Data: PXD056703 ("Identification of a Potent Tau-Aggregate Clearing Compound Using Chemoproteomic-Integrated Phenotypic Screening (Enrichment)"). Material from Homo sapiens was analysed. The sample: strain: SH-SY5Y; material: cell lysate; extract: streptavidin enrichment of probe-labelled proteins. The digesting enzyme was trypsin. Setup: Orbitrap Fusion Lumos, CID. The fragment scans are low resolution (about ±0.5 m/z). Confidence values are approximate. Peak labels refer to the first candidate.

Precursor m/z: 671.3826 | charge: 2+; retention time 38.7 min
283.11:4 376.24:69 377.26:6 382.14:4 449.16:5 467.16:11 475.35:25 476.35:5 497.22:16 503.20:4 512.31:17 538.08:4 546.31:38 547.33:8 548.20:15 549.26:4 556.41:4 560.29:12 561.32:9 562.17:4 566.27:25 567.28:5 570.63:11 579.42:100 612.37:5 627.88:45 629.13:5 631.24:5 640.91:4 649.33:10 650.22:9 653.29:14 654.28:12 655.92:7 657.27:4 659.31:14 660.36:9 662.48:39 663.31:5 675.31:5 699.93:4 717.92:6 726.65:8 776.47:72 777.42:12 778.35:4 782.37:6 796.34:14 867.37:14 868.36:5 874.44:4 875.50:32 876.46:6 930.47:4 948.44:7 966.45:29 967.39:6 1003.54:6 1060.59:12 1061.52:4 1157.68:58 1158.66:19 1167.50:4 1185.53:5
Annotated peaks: y1 +K[TMT6plex] 376.24, y2 +V 475.35, y3 +A 546.31, y4 +E 675.31, y5 +T 776.47, y6 +V 875.50, y7 +Q 1003.54, y8 +G 1060.59, y9 +P 1157.68, y9 2+ 579.42, y10 2+ +P 627.88, b5 467.16, b6 +V 566.27, b8 +TE 796.34, b9 +A 867.37, b10 +V 966.45, b5-H2O 449.16, b6-H2O 548.20, b7-H2O 649.33, b10-H2O 948.44, precursor-H2O 2+ 662.48, y1 isotope 377.26, y2 isotope 476.35, y3 isotope 547.33, b6 isotope 567.28, y5 isotope 777.42, b9 isotope 868.36, y6 isotope 876.46, b10 isotope 967.39, y8 isotope 1061.52, y9 isotope 1158.66
Candidates:
1. SPPGQVTEAVK[TMT6plex] (0.99)
Modifications: a TMT 6/10/11-plex tag on K11; Calculated mass: 1340.7503 Da; Precursor mass error: +0.3 ppm; Share of listed intensity explained: 75%; Backbone bonds with an ion: 10 of 10; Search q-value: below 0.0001; Protein: Aldo-keto reductase family 1 member B1 (AKR1B1, P15121); Position in protein: 23-33; Organism: Homo sapiens; Precursor neutral mass: 1340.751 Da; Stretches of unproven order: none